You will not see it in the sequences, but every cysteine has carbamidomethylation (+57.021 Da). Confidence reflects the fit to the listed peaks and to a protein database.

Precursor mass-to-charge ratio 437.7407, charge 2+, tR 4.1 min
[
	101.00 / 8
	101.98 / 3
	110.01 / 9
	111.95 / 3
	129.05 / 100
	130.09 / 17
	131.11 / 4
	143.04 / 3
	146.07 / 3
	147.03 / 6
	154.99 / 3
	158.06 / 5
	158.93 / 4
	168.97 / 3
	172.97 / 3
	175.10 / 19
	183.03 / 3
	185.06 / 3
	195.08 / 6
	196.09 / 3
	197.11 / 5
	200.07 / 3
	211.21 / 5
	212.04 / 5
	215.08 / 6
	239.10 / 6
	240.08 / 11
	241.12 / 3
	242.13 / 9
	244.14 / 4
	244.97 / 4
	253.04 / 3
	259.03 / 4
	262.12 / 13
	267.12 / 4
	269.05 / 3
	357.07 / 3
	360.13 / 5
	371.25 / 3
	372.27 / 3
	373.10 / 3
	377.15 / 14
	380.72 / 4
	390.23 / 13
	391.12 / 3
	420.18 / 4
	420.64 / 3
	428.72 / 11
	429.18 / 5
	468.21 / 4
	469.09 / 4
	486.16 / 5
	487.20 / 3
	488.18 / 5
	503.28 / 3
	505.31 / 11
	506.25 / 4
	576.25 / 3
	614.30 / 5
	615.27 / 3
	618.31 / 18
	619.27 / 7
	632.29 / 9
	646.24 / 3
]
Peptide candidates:
#1 QLENSKR (50%)
#2 EKNNKNK (20%)
#3 something unlisted (30%)
The evidence is split between these peptides.
Peak identities under the best match: 101.00 [a1], 175.10 [y1], 242.13 [b2], 371.25 [b3], 390.23 [y3], 391.12 [y3 13C], 428.72 [precursor-H2O++], 468.21 [b4-NH3]

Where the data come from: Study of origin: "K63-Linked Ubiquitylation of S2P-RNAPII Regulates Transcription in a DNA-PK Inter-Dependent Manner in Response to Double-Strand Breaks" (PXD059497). Biological source: Homo sapiens. Experimental condition: strain: U2OS; material: cell lysate immunoprecipitate; treatment: untreated control; antibody: control IgG; extract: immunoprecipitation, on-bead digestion. The sample was digested using trypsin. Precursors were fragmented using HCD; instrument: Orbitrap Fusion Lumos. Fragment masses are of low resolution, good to about 0.5 m/z.